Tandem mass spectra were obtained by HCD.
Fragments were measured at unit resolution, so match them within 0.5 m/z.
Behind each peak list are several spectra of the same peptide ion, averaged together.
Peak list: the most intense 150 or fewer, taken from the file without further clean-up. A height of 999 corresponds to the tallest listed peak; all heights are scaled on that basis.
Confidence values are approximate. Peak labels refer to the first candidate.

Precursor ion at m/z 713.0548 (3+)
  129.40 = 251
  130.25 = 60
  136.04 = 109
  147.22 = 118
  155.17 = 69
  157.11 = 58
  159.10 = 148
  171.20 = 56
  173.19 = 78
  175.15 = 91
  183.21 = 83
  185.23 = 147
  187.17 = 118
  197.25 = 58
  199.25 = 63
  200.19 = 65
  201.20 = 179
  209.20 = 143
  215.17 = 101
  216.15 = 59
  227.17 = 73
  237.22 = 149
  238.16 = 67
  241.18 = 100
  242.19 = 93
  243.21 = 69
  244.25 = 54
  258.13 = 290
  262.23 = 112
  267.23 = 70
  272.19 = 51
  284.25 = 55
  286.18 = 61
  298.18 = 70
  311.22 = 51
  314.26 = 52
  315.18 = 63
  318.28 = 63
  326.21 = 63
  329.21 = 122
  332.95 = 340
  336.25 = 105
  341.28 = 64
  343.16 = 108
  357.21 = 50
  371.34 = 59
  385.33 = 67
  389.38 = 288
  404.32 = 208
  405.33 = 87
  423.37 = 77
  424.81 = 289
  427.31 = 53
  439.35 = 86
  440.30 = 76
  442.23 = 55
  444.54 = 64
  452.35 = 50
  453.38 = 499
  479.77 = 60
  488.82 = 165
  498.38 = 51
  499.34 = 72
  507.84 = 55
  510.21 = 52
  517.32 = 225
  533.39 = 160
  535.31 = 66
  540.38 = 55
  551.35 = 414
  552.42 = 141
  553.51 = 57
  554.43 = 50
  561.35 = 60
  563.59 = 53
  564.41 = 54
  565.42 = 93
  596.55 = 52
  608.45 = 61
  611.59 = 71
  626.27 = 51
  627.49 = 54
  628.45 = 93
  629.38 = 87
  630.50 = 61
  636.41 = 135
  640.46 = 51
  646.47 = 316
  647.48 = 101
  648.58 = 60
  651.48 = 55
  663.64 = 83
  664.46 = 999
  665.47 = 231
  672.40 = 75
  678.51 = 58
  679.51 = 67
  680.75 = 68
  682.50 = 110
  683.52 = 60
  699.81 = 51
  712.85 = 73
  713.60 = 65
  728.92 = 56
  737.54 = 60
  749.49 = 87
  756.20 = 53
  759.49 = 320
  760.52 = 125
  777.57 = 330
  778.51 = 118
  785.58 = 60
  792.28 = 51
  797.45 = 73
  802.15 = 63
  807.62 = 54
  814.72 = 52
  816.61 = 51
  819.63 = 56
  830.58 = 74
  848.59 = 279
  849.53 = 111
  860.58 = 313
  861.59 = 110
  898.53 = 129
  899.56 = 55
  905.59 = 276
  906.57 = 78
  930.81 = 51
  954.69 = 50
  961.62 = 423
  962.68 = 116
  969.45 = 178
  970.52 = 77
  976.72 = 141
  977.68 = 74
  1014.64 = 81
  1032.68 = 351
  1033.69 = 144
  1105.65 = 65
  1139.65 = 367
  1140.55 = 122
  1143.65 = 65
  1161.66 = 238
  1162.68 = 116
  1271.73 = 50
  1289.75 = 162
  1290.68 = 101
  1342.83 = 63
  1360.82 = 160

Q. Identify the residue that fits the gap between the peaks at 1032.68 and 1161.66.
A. Taking the difference yields 128.98, in agreement with glutamate (E), residue mass 129.04.

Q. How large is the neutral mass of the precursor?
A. 2136.143 Da [(m/z − 1.00728) × 3].

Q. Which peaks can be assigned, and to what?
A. y1 at 147.22, y2 at 262.23, y4 at 404.32, y5 at 517.32, y6 at 646.47, y7 at 759.49, y8 at 860.58, y9 at 961.62, y10 at 1032.68, y11 at 1161.66, y13 at 1289.75, y14 at 1360.82, b2 at 237.22, b3 at 336.25, b4 at 423.37, b5 at 551.35, b6 at 664.46, b6 2+ at 332.95, b7 at 777.57, b7 2+ at 389.38, b8 at 848.59, b8 2+ at 424.81, b9 at 905.59, b9 2+ at 453.38, b10 at 976.72, b10 2+ at 488.82, b11 at 1105.65, y5-H2O at 499.34, y6-H2O at 628.45, y10-H2O at 1014.64, b3-H2O at 318.28, b5-H2O at 533.39, b8-H2O at 830.58, a2 at 209.20, y13-H2O 2+ or a6 at 636.41, b5 13C at 552.42, b6 13C at 665.47, b7 13C at 778.51, b8 13C at 849.53, y8 13C at 861.59, b9 13C at 906.57, y9 13C at 962.68, b10 13C at 977.68, y10 13C at 1033.69, y11 13C at 1162.68, y13 13C at 1290.68

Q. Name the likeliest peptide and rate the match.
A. HVVSQLLAGAEATTIELAADK
Confidence in the match: 0.99
Alternative assignments: none found

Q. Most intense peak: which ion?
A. m/z 664.46 = b6; the first 6 residues (HVVSQL), charge 1+.

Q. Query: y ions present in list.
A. y1, y2, y4, y5, y6, y7, y8, y9, y10, y11, y13 and y14.